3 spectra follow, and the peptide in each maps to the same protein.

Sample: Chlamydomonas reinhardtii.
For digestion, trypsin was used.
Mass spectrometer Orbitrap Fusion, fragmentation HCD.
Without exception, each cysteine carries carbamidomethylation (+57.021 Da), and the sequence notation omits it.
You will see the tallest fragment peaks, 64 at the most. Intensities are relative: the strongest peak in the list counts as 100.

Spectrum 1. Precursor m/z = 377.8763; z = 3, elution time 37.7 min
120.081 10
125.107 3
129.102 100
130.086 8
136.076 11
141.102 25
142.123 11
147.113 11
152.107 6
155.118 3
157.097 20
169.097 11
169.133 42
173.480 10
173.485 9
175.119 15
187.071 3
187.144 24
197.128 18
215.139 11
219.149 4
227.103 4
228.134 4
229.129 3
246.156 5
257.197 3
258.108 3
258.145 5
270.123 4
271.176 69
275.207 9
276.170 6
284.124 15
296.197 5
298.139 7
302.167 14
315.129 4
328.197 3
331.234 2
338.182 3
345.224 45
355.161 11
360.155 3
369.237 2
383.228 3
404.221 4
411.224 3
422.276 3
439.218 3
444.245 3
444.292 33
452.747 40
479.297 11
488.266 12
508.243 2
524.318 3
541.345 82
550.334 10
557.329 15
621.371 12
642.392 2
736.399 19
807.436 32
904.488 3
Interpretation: GVAPADAAGFKK 0.99
Explained peaks:
y1 147.113
y2 275.207
y3 422.276
y4 479.297
y5 550.334
y6 621.371
y7 736.399
y8 807.436
y8++ 404.221
y9 904.488
y9++ 452.747
y9+++ 302.167
y10++ 488.266
b2 157.097
b3 228.134
y1-NH3 130.086
y2-H2O 257.197
a2 129.102
int ADA 258.108
int PAD 284.124
int DAAG 315.129
int APAD 355.161
imm F 120.081

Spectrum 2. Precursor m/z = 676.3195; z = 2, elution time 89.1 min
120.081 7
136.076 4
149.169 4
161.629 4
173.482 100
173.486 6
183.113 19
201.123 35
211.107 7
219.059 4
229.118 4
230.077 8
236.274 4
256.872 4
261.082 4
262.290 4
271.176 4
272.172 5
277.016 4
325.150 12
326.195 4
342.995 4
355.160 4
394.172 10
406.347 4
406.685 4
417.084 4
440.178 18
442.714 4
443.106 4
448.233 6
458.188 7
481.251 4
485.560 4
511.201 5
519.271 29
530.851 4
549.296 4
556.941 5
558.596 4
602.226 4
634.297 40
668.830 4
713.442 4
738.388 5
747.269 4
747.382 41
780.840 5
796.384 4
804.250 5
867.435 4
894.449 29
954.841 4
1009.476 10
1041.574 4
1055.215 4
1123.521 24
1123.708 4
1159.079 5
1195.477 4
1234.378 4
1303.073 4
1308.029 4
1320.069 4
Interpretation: EVNDFLDACLR 0.99
Explained peaks:
y3 448.233
y4 519.271
y5 634.297
y6 747.382
y7 894.449
y8 1009.476
y9 1123.521
b2 229.118
b4 458.188
y2-NH3 271.176
b2-H2O 211.107
b3-H2O 325.150
b4-H2O 440.178
a2 201.123
int ND 230.077
imm F 120.081

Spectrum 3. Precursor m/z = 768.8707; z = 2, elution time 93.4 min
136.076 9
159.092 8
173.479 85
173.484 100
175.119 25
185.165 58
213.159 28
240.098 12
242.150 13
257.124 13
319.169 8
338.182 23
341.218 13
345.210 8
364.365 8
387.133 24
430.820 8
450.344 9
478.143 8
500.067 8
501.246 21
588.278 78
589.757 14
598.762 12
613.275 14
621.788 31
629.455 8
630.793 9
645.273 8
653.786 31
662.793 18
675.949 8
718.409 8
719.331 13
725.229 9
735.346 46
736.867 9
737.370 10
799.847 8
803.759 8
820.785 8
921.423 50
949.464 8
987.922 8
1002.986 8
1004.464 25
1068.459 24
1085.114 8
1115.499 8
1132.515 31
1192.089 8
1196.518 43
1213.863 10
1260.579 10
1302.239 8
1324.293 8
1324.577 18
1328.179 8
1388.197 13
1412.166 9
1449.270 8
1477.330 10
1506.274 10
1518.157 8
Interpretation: VLQQM(+15.99)WFSYYR 0.99
Explained peaks:
y1 175.119
y2 338.182
y3 501.246
y4 588.278
y5 735.346
y6 921.423
y7 1068.459
y8 1196.518
y8++ 598.762
y9 1324.577
y9++ 662.793
y10++ 719.331
b2 213.159
b3 341.218
b7 949.464
y7-CH4SO 1004.464
y8-CH4SO 1132.515
y8-H2O++ 589.757
y9-CH4SO 1260.579
y9-CH4SO++ 630.793
y9-H2O++ 653.786
a2 185.165
prec-CH4SO++ 736.867
int LQ 242.150
int QQ 257.124
imm Y 136.076
imm W 159.092
prec-CH4SO++ 13C 737.370

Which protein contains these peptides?
EndoU domain-containing protein (CHLRE_14g631900v5, A8IUR4).

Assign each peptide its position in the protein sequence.
EVNDFLDACLR (95-105), GVAPADAAGFKK (120-131), VLQQMWFSYYR (132-142).

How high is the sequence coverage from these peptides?
12%, that is 34 of 292 residues.